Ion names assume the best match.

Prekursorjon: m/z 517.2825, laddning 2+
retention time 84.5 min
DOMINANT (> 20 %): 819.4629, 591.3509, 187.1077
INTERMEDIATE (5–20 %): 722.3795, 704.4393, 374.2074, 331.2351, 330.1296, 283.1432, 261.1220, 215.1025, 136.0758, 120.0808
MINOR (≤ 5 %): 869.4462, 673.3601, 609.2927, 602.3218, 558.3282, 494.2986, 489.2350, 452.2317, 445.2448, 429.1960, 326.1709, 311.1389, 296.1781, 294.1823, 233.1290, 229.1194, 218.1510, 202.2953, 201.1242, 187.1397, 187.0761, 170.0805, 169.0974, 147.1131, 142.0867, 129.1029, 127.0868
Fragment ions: 129.1029: y1-H2O, 136.0758: immonium Y, 147.1131: y1, 187.1077: a2, 201.1242: y2-NH3, 215.1025: b2, 218.1510: y2, 229.1194: internal DL, 296.1781: y5++, 326.1709: internal DLP, 330.1296: b3, 331.2351: y3, 445.2448: internal PYLA, 494.2986: y4, 591.3509: y5, 704.4393: y6, 819.4629: y7, 869.4462: b8-H2O
Candidate: DVDLPYLAK
Estimated confidence: 99%
Modifications: none; Molecular formula: C48H76N10O15; Precursor mass error: +1.2 ppm; Matched intensity: 76%; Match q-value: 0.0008; Observed mass: 1032.550 Da
Looks chimeric with: YPIDLAEELPHPR (3+), giving 261.1220: b2, 374.2074: b3, 489.2350: b4, 602.3218: b5, 673.3601: b6

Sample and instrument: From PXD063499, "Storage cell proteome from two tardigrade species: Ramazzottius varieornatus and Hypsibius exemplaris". Species in the dataset: Ramazzottius varieornatus and Hypsibius exemplaris. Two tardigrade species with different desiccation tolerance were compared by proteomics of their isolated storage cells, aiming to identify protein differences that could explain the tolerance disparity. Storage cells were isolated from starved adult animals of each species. Experimental condition: material: storage cells; treatment: starved 48 h. enzyme=trypsin. Fragmentation was carried out by HCD, with Orbitrap Exploris 480 as the instrument.